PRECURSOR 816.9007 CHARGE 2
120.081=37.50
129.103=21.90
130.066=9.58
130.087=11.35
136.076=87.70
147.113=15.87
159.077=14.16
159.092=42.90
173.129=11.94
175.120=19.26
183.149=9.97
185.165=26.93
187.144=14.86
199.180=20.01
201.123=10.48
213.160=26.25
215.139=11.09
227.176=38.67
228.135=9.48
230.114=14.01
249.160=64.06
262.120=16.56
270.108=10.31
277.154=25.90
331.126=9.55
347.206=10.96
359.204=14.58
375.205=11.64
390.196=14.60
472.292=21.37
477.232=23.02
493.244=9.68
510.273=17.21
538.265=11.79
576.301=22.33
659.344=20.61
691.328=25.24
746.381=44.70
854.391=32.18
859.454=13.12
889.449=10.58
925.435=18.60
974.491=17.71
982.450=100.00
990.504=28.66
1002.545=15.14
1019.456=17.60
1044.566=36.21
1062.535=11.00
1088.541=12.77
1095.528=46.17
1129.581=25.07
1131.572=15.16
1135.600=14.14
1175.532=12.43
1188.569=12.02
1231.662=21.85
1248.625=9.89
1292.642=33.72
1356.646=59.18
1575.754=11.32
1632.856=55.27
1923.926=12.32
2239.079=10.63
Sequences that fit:
#1 YLGGFLGAYDVSGGEK, almost certain, 99%
Modified residues: none
Monoisotopic mass: 1631.7831 Da
Share of listed intensity explained: 46%
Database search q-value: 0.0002
Organism: Sordaria macrospora
Precursor neutral mass: 1631.787 Da
Interpreted peaks: [(147.113, "y1"), (390.196, "y4"), (477.232, "y5"), (576.301, "y6"), (691.328, "y7"), (854.391, "y8"), (925.435, "y9"), (982.450, "y10"), (1095.528, "y11"), (1356.646, "y14"), (277.154, "b2"), (538.265, "b5"), (129.103, "y1-H2O"), (130.087, "y1-NH3"), (249.160, "a2"), (510.273, "a5"), (228.135, "LGG internal"), (262.120, "GGF internal"), (331.126, "SGGE internal"), (375.205, "LGGF internal"), (120.081, "immonium F"), (136.076, "immonium Y")]

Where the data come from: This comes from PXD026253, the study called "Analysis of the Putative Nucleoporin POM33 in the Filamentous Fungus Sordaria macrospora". Origin (species): Sordaria macrospora. Digestion protease: trypsin. Acquisition was done on Q Exactive HF. These are deconvoluted peaks, so an ion of higher charge, the precursor included, can appear at its 1+ m/z.